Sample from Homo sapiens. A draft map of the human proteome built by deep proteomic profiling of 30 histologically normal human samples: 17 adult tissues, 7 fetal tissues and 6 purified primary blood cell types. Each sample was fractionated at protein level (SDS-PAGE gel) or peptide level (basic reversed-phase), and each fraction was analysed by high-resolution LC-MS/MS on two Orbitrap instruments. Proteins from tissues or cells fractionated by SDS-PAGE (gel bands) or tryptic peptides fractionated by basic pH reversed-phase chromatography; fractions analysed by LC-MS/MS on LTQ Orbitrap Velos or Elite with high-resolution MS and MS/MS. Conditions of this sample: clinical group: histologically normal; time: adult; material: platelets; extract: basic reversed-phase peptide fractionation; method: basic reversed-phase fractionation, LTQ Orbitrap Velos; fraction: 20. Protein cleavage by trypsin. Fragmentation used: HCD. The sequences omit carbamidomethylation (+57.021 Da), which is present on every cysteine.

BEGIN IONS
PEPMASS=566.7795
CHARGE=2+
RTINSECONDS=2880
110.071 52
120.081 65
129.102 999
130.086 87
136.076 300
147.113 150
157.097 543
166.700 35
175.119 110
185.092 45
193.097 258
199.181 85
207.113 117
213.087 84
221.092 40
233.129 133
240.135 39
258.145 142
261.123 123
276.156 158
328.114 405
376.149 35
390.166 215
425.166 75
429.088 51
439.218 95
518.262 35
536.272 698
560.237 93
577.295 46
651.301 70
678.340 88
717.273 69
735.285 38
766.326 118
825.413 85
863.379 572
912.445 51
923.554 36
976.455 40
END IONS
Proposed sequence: (+43.01)-LLPDDPYEK
Estimated confidence: 99%
Formula: C51H77N11O18
Monoisotopic mass: 1131.5448 Da
Share of listed intensity explained: 80%
Cleavages seen: 8 of 8
Protein: Glutathione S-transferase omega-1 (GSTO1, P78417)
Position in protein: 102-110
Species: Homo sapiens
Neutral mass: 1131.544 Da
Peak labels:
m/z 129.10: a1
m/z 130.09: y1-17
m/z 136.08: immonium Y
m/z 147.11: y1
m/z 157.10: b1
m/z 185.09: int(PD-28)
m/z 213.09: int(PD)
m/z 233.13: int(PY-28)
m/z 258.15: y2-18
m/z 261.12: int(PY)
m/z 276.16: y2
m/z 328.11: int(PDD)
m/z 376.15: int(DPY)
m/z 390.17: int(PYE)
m/z 425.17: int(PDDP)
m/z 439.22: y3
m/z 518.26: y4-18
m/z 536.27: y4
m/z 651.30: y5
m/z 717.27: int(PDDPYE)
m/z 766.33: y6
m/z 863.38: y7
m/z 976.46: y8